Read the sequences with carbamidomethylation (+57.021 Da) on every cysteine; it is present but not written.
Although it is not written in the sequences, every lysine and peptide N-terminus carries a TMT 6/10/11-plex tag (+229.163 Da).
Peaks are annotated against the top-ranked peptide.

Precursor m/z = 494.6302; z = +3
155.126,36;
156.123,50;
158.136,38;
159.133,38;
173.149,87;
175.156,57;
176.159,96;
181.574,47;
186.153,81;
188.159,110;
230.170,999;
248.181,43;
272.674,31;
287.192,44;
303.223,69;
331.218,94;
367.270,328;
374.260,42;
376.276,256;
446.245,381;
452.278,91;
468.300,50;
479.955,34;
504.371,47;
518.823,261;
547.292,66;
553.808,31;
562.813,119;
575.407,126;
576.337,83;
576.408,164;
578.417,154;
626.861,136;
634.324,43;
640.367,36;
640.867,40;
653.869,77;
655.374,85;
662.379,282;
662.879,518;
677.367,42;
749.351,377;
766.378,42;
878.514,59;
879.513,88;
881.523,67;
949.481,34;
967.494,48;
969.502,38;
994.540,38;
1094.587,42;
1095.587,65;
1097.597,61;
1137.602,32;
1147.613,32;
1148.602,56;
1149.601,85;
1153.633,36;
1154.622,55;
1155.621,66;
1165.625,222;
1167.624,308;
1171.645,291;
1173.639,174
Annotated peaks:
230.170 intact tag
303.223 a1
331.218 b1
367.270 y2++
376.276 y1
446.245 b2
468.300 y4++
518.823 y5++
547.292 b3
553.808 b6++
576.337 y6++
634.324 b4
749.351 b5
Call: TDTSDKK
Posterior probability: 99%
Other possibilities: none found
Modified residues: only the fixed ones | Calculated monoisotopic mass: 1480.8706 Da | Error: -1.2 ppm | Bonds covered: 6 of 6 | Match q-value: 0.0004 | Precursor neutral mass: 1480.869 Da

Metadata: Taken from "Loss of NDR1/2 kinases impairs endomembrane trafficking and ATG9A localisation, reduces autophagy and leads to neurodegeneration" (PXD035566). The sample was taken from Mus musculus. Protein cleavage by trypsin. The peptide ions were fragmented by HCD; the mass spectrometer was Orbitrap Eclipse.